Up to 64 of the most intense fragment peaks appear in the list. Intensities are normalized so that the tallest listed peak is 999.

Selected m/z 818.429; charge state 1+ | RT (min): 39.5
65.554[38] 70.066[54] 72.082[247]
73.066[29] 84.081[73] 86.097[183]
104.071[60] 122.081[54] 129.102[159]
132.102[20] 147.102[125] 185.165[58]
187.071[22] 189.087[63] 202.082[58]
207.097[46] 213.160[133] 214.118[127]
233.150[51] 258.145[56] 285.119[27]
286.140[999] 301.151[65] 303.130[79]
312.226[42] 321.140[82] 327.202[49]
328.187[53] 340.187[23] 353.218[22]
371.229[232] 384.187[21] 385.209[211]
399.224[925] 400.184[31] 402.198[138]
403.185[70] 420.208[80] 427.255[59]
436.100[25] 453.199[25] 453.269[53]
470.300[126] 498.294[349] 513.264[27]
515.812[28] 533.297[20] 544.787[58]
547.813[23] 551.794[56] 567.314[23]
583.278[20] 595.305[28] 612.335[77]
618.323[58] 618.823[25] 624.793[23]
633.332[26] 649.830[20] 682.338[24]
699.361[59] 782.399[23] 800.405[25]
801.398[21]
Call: ADVIVNST
How sure: firm, 99%
Mods: none
Elemental formula: C34H59N9O14
Intensity explained: 75%
Backbone bonds with an ion: 6 of 7
Protein: Protein mono-ADP-ribosyltransferase PARP14 (PARP14, Q460N5)
Neutral mass: 817.422 Da
Order not fixed by the main ion series: A1-D2
Labelled peaks: 72.08 imm. V | 86.10 imm. L/I | 185.17 internal VI-CO | 187.07 b2 | 189.09 y2-H2O | 202.08 internal NS | 207.10 y2 | 213.16 internal VI | 214.12 internal VN | 258.15 a3 | 286.14 b3 | 301.15 internal VNS | 303.13 y3-H2O | 312.23 internal VIV | 321.14 y3 | 327.20 internal IVN | 328.19 internal DVI | 371.23 a4 | 399.22 b4 | 402.20 y4-H2O | 403.19 y4-NH3 | 420.21 y4 | 427.26 internal DVIV | 470.30 a5 | 498.29 b5 | 533.30 y5 | 595.31 b6-NH3 | 612.34 b6 | 682.34 b7-NH3 | 699.36 b7 | 801.40 precursor-NH3

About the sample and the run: In terms of species, the sample is from Homo sapiens. The sample: strain: HMy2.C1R transfected with HLA-B*40:02; material: B lymphoblastoid cells; extract: HLA class I-bound peptides (W6/32 immunoaffinity, acid elution). Undigested sample; no protease applied. The spectra come from Q Exactive, and fragmentation was by HCD.